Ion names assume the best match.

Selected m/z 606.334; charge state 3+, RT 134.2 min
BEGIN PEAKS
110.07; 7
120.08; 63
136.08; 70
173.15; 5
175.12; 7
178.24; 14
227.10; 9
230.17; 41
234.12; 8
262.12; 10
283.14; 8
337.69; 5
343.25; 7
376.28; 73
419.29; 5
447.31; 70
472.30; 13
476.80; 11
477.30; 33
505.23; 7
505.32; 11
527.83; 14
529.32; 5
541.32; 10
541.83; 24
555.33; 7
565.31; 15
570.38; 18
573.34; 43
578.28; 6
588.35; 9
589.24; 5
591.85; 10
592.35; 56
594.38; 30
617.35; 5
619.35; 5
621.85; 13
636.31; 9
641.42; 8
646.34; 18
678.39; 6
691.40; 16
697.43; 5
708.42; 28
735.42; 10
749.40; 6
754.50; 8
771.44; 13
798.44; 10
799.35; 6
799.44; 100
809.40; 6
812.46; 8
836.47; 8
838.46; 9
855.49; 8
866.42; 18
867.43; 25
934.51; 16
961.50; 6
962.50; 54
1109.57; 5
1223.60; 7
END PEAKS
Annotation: 376.28 [y1 +K[+229.1629]]; 447.31 [y2 +A]; 594.38 [y3 +F]; 708.42 [y4 +N]; 855.49 [y5 +F]; 343.25 [b1 +[+229.1629]-L]; 472.30 [b2 +E]; 573.34 [b3 +T]; 799.44 [b5 +PE]; 962.50 [b6 +Y]; 1109.57 [b7 +F]; 1223.60 [b8 +N]; 691.40 [y4-NH3]; 838.46 [y5-NH3]; 555.33 [b3-H2O]; 771.44 [a5]; 934.51 [a6]; 227.10 [internal PE]; 234.12 [internal FN-CO]; 262.12 [internal FN]; 120.08 [imm F]; 136.08 [imm Y]; 230.17 [tag ion]
Sequences that fit:
1) [+229.1629]-LETPEYFNFAK[+229.1629] (99%)
Formula: C81[13C]8H131N15[15N]2O23 | Theoretical neutral mass: 1815.9813 Da | Explained intensity: 60% | Backbone bonds with an ion: 9 of 10 | Source protein: medium-chain acyl-CoA ligase (ACSM3, A0ABI7Z2V9) | Observed mass: 1815.980 Da | Residues the ladder does not order: P4-E5

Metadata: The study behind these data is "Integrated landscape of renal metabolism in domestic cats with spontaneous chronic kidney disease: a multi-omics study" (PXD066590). The sample under study is from Felis catus. Protein digestion was performed with trypsin. Mass spectrometer: Orbitrap Fusion Lumos.